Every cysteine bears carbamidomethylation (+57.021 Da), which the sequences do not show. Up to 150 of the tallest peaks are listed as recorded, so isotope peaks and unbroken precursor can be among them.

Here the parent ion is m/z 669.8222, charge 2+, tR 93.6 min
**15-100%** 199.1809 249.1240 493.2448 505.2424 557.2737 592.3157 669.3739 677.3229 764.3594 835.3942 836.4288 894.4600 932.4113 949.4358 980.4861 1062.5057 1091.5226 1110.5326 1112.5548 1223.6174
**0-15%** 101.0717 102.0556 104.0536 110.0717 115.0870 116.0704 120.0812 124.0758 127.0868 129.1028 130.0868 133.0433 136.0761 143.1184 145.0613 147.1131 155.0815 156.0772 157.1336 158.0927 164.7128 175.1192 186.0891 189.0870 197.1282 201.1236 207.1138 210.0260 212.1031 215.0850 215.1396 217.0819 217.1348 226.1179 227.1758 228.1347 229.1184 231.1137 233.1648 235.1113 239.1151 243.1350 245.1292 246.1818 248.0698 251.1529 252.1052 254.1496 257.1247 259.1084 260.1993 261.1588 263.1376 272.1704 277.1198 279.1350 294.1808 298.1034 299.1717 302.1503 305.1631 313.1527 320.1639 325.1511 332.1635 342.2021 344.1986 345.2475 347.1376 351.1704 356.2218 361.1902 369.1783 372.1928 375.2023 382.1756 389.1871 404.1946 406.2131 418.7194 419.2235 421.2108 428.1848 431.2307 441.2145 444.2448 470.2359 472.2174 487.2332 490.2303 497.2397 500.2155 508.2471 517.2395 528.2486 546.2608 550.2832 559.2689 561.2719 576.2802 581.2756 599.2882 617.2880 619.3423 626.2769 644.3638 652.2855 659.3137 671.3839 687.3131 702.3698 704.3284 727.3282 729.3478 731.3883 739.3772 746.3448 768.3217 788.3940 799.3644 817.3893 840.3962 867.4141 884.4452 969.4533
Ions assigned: [(156.0772, "y1 +H"), (257.1247, "y2 +T"), (404.1946, "y3 +F"), (505.2424, "y4 +T"), (576.2802, "y5 +A"), (677.3229, "y6 +T"), (764.3594, "y7 +S"), (835.3942, "y8 +A"), (949.4358, "y9 +N"), (277.1198, "b2 +EF"), (239.1151, "y2-H2O"), (487.2332, "y4-H2O"), (659.3137, "y6-H2O"), (817.3893, "y8-H2O"), (932.4113, "y9-NH3"), (259.1084, "b2-H2O"), (372.1928, "b3-H2O"), (557.2737, "b5-H2O"), (746.3448, "b7-NH3"), (102.0556, "a1"), (249.1240, "a2"), (299.1717, "LNA internal"), (302.1503, "ATF-H2O internal"), (320.1639, "ATF internal"), (375.2023, "FLN internal"), (421.2108, "TATF internal"), (110.0717, "Imm-H"), (120.0812, "Imm-F")]
Best hit: EFLNASTATFTH
Conf.: confident, 99%
PTMs: none; Explained intensity: 28%; Backbone bonds with an ion: 10 of 11; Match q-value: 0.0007; Precursor neutral mass: 1337.630 Da; Termini: one end was not made by the enzyme

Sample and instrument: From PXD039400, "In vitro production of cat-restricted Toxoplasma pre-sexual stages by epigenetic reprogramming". The study's record names Homo sapiens and Toxoplasma gondii RH. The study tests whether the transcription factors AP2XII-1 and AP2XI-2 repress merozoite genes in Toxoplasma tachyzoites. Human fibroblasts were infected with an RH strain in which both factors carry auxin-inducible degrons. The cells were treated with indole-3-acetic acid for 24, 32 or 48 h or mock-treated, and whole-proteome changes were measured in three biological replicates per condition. Infected human fibroblasts were lysed in cell lysis buffer. Proteins were stacked on a NuPAGE gel and digested in-gel with trypsin. NanoLC-MS/MS used a 200 cm µPAC column, a 360-min gradient and a Q Exactive HF. Peptides were produced with trypsin as the protease. The spectra were recorded on Q Exactive HF.